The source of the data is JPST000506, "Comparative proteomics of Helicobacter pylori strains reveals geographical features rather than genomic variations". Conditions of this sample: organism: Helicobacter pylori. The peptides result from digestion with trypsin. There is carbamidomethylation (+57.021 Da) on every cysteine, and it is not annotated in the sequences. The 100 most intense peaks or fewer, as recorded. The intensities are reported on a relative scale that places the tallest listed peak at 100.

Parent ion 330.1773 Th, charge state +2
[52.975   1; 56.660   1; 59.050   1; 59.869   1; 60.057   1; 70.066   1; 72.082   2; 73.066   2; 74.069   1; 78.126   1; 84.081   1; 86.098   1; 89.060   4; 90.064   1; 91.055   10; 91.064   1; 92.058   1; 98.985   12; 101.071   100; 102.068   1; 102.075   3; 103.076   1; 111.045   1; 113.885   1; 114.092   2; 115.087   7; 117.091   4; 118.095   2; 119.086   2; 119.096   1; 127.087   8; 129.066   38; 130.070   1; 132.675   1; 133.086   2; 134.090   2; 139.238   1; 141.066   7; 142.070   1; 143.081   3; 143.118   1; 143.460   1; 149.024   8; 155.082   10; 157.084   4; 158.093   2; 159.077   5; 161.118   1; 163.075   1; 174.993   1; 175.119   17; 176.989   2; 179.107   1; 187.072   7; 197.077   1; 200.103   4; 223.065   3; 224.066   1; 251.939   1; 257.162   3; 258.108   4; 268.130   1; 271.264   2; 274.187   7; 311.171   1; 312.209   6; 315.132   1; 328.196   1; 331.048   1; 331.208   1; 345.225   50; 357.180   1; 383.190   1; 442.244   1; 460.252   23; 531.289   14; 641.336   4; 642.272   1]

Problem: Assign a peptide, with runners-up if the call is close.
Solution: GAADAVR
Confidence: very high, 99%
Close rivals: n/a

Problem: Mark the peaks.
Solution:
mz,ion
72.08,imm. V
101.07,a2
102.08,a2 M+1
115.09,AA-CO internal
129.07,b2
130.07,b2 M+1
143.08,AA internal
158.09,y1-NH3
159.08,AD-CO internal
175.12,y1
187.07,AD internal
200.10,b3
257.16,y2-NH3
258.11,AAD internal
274.19,y2
315.13,b4
328.20,y3-NH3
345.23,y3
357.18,ADAV internal
442.24,y4-H2O
460.25,y4
531.29,y5

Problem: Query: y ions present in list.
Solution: y1, y2, y3, y4 and y5.

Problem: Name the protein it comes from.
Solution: Catalase (katA, A0A7G1HNB5, Helicobacter pylori), residues 102 to 108.